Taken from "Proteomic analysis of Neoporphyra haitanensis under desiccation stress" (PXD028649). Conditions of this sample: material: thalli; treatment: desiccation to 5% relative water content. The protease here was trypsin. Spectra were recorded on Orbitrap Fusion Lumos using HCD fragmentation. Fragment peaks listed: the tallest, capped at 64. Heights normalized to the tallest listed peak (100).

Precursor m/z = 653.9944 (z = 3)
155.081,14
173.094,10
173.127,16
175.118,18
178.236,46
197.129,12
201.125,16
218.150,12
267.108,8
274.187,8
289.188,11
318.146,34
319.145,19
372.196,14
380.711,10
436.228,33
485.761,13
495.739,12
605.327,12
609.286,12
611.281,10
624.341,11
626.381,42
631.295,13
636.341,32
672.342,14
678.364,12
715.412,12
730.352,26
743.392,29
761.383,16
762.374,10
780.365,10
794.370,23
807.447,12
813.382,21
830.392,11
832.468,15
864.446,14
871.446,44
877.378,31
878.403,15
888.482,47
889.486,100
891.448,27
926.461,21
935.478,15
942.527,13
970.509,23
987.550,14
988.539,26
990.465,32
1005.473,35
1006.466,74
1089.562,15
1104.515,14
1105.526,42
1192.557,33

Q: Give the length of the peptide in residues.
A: Residue count: 17.

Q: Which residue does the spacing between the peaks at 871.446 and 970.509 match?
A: The observed gap, 99.063, agrees with the residue mass of valine (V), 99.068.

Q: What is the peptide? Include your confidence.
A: VM(+15.99)RPATAQVLM(+15.99)DYYAAK (99%)

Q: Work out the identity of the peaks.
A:
  201.125 y2-NH3
  218.150 y2
  289.188 y3
  372.196 b7^2+
  436.228 b8^2+
  485.761 b9^2+
  495.739 y8^2+
  609.286 y10^2+
  672.342 b6
  730.352 y6
  743.392 b7
  807.447 b8-CH4SO
  813.382 y7-CH4SO
  871.446 b8
  877.378 y7
  926.461 y8-CH4SO
  942.527 a9
  970.509 b9
  990.465 y8

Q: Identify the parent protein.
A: Sulfate adenylyltransferase (atps, Q60FC6, Pyropia yezoensis), residues 398 to 414; number of other genes with the same peptide: 1.